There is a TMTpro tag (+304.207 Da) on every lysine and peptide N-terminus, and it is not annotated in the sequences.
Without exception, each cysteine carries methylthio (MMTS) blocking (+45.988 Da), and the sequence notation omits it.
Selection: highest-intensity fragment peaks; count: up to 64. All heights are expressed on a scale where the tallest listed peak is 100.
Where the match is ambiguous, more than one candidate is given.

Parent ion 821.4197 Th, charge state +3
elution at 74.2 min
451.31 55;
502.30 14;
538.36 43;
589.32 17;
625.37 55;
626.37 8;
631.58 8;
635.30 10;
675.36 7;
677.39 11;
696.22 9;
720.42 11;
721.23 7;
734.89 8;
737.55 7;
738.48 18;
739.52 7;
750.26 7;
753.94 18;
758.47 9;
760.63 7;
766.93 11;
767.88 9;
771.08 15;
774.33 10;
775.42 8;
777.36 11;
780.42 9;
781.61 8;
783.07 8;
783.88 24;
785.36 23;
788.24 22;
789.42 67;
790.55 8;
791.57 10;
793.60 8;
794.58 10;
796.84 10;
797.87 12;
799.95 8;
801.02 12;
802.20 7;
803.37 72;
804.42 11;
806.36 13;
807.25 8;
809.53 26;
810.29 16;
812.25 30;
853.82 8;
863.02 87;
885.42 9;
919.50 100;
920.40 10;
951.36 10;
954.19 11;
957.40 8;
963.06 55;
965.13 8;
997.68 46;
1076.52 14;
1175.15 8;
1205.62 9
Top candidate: ELEN(deam)GEVEGEDAFLSSK
Probability: 75%
Observed mass: 2461.237 Da
What each peak is: y_1 451.31, y_2 538.36, y_3 625.37, y_3 isotope 626.37, b_10++ 696.22, y_4-H2O 720.42, y_4 738.48, y_4 isotope 739.52, b_11++ 753.94, b_4-NH3 774.33, b_12-H2O++ 780.42, b_12++ 789.42, b_13++ 863.02, b_14++ 919.50, b_15++ 963.06, b_16-H2O++ 997.68, b_7 1076.52, b_8 1205.62

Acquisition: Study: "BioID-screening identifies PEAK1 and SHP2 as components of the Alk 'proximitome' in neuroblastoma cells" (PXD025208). The sample comes from Homo sapiens. Digestion was done with trypsin. The measurements used Orbitrap Fusion Lumos as the mass spectrometer and CID for fragmentation. Fragment masses are of low resolution, good to about 0.5 m/z.